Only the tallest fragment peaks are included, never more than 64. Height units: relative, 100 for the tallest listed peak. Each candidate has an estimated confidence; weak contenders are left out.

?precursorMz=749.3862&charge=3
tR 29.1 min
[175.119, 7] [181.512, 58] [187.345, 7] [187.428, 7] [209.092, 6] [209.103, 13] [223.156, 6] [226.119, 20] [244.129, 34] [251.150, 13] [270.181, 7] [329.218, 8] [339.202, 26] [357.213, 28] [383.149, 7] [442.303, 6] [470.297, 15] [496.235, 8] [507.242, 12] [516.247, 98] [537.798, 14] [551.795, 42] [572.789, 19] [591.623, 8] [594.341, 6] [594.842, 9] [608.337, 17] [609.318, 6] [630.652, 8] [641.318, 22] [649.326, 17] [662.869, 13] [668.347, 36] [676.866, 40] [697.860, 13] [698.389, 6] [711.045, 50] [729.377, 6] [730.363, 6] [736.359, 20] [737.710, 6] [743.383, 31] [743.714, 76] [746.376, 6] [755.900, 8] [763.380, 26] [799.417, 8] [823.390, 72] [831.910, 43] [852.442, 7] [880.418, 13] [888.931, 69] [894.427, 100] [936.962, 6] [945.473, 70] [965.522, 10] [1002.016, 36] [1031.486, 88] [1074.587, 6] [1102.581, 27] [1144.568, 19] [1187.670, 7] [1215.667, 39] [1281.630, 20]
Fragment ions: 175.119 -> y1, 209.103 -> int HA, 223.156 -> int IH-CO, 226.119 -> b2-H2O, 244.129 -> b2, 251.150 -> int IH, 329.218 -> a3, 339.202 -> b3-H2O, 357.213 -> b3, 383.149 -> int NHM, 442.303 -> a4, 470.297 -> b4, 496.235 -> int INHM, 507.242 -> y10-H2O 2+, 516.247 -> y10 2+, 551.795 -> b9 2+, 572.789 -> y11 2+, 608.337 -> b10 2+, 630.652 -> y17 3+, 641.318 -> y12 2+, 649.326 -> y6, 668.347 -> b11-NH3 2+, 676.866 -> b11 2+, 697.860 -> y13 2+, 711.045 -> y19 3+, 736.359 -> y7, 743.383 -> precursor-H2O 3+, 743.714 -> precursor-NH3 3+, 755.900 -> b13 2+, 763.380 -> y14 2+, 799.417 -> b14 2+, 823.390 -> y8, 831.910 -> y15 2+, 852.442 -> b7, 880.418 -> y16-NH3 2+, 888.931 -> y16 2+, 894.427 -> y9, 936.962 -> y17-NH3 2+, 945.473 -> y17 2+, 965.522 -> b8, 1002.016 -> y18 2+, 1031.486 -> y10, 1074.587 -> a9, 1102.581 -> b9, 1144.568 -> y11, 1187.670 -> a10, 1215.667 -> b10, 1281.630 -> y12
Candidate: DKLINHMIHIHASSGSQTTR 99%
Molecular formula: C94H156N32O30S | Calculated mass: 2245.1386 Da | Share of listed intensity explained: 89%

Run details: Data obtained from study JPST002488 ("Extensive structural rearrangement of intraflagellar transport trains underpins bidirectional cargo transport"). Material from Chlamydomonas reinhardtii was analysed. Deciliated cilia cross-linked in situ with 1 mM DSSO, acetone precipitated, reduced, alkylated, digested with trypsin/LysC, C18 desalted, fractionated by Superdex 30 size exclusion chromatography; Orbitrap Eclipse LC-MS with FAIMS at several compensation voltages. Sample details: strain: CC-4422 (dhc1b-3, mt+); genotype: dhc1b-3 temperature-sensitive dynein-2 heavy chain mutant; material: cilia; treatment: 34 °C for 10 hours, in situ DSSO cross-linking; medium: Tris-acetate-phosphate (TAP); extract: DSSO cross-linked peptides, size exclusion chromatography fraction; fraction: SEC B12. Digestion of the proteins employed trypsin. Note that the instrument was Orbitrap Eclipse.